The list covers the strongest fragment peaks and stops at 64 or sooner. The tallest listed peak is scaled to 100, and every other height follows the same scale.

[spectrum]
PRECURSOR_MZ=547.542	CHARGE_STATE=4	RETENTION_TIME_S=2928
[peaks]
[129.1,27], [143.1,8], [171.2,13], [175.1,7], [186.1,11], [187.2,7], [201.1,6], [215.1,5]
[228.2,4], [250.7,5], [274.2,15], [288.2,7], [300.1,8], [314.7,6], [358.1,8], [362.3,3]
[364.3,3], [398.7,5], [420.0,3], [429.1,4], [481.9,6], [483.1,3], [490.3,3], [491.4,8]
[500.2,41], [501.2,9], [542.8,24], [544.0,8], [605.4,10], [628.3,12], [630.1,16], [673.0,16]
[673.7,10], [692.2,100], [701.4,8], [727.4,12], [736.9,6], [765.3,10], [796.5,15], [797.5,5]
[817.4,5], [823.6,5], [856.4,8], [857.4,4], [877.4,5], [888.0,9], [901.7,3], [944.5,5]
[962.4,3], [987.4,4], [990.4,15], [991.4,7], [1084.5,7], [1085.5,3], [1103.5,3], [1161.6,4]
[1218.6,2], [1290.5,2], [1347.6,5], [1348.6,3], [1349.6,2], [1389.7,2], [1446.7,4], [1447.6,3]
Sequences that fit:
* LGEIEYREIPMEVKPEVR - near certain, 99%
Modified residues: none
Calculated mass: 2186.1405 Da
Explained intensity: 62%
Residues whose order the peaks leave open: Y6-E8, P15-E16
Annotated peaks:
* 143.1 = a2
* 171.2 = b2
* 175.1 = y1
* 250.7 = y4^2
* 274.2 = y2
* 300.1 = b3
* 314.7 = y5^2
* 364.3 = y6^2
* 500.2 = y4
* 501.2 = y4 isotope
* 542.8 = y9^2
* 628.3 = y5
* 630.1 = y15^3
* 673.0 = y16^3
* 692.2 = y17^3
* 727.4 = y6
* 823.6 = y13^2
* 856.4 = y7
* 857.4 = y7 isotope
* 888.0 = y14^2
* 944.5 = y15^2
* 962.4 = a8
* 987.4 = y8
* 990.4 = b8
* 991.4 = b8 isotope
* 1084.5 = y9
* 1103.5 = b9

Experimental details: The protein sample was treated with trypsin for digestion. Fragmentation: HCD; instrument: Orbitrap Fusion. Fragment m/z values are accurate only to about 0.5.